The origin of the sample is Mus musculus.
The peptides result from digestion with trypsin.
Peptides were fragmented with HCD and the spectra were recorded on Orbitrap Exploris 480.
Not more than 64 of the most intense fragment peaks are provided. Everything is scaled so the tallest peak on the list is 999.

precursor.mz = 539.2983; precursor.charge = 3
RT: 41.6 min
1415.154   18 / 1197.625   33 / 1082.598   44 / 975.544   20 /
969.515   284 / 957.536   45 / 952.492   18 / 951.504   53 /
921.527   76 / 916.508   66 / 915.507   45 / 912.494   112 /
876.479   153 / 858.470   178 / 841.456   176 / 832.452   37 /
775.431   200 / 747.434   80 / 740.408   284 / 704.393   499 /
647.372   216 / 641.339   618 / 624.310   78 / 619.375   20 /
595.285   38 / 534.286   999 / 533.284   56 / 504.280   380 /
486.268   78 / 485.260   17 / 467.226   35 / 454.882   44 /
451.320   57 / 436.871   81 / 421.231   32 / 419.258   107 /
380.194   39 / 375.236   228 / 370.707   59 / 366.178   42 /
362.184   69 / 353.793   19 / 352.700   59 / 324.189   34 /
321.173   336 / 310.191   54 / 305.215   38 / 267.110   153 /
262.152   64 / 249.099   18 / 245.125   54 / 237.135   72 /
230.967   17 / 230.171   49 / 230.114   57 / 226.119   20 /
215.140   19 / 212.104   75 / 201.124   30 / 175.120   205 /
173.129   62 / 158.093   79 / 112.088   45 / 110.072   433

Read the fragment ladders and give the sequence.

The neutral mass calculated from the precursor m/z 539.2983 and charge 3+ is 1614.873 Da.

Starting from water plus a proton (19.018), the y series reads from the C-terminus:
y1 175.120: +156.102 = R
y2 262.152: +87.032 = S
y3 375.236: +113.084 = L/I
y4 504.280: +129.044 = E
y5 641.339: +137.059 = H
y6 740.408: +99.069 = V
y7 841.456: +101.048 = T
y8 912.494: +71.038 = A
y9 969.515: +57.021 = G
y10 1082.598: +113.083 = L/I
y11 1197.625: +115.027 = D
Delta mass, final y ion to intact peptide (MH+): 418.26 = N with the terminal +304.21

Reading the b ions from the N-terminus, with a proton (1.007) as the start:
b1 419.258: +418.251 = N with the terminal +304.21
b2 534.286: +115.028 = D
b3 647.372: +113.086 = L/I
b4 704.393: +57.021 = G
b5 775.431: +71.038 = A
b6 876.479: +101.048 = T
b7 975.544: +99.065 = V

The matched sequence, [+304.2071]-NDIGATVHELSR, has a theoretical mass of 1614.865 Da. The ladders do not distinguish L from I.

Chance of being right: 99%
Explained peaks:
- y_1+, 175.120
- y_2+, 262.152
- y_3+, 375.236
- y_4+, 504.280
- y_5+, 641.339
- y_5++, 321.173
- y_6+, 740.408
- y_6++, 370.707
- y_7+, 841.456
- y_7++, 421.231
- y_8+, 912.494
- y_9+, 969.515
- y_9++, 485.260
- y_10+, 1082.598
- y_11+, 1197.625
- b_1+, 419.258
- b_2+, 534.286
- b_3+, 647.372
- b_4+, 704.393
- b_5+, 775.431
- b_6+, 876.479
- b_7+, 975.544
- y_1-NH3+, 158.093
- y_2-NH3+, 245.125
- y_4-H2O+, 486.268
- y_5-NH3+, 624.310
- y_9-H2O+, 951.504
- y_9-NH3+, 952.492
- b_6-H2O+, 858.470
- b_7-H2O+, 957.536
- a_3+, 619.375
- a_5+, 747.434
- TV-CO internal, 173.129
- TV internal, 201.124
- GAT-H2O internal, 212.104
- GAT internal, 230.114
- VH internal, 237.135
- HE-H2O internal, 249.099
- HE internal, 267.110
- HEL-H2O internal, 362.184
- VHE internal, 366.178
- HEL internal, 380.194
- TVHE internal, 467.226
- imm. H, 110.072
- imm. R-NH3, 112.088
- intact tag, 305.215